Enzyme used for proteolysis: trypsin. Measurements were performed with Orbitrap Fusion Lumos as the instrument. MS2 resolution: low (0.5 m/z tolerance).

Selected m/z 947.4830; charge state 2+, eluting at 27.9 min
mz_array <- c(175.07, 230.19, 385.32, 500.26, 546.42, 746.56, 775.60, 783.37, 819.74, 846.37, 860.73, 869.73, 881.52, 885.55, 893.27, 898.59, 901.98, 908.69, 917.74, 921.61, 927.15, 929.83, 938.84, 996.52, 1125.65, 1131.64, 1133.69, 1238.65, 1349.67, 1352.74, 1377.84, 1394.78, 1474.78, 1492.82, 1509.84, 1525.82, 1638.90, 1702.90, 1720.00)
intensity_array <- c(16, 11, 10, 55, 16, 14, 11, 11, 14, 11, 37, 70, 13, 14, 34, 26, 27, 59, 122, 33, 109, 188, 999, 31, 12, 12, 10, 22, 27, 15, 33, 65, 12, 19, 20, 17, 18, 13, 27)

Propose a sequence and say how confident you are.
{"RVEDRLEGSYAIC[Carbamidomethyl]AVR": 0.99}

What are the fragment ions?
m/z 996.52: y9
m/z 1238.65: y11
m/z 1394.78: y12
m/z 869.73: y15(2+)
m/z 385.32: b3
m/z 500.26: b4
m/z 898.59: b7
m/z 921.61: y8-18
m/z 1377.84: y12-17
m/z 881.52: b7-17
m/z 1702.90: b15-17
m/z 938.84: precursor-18(2+)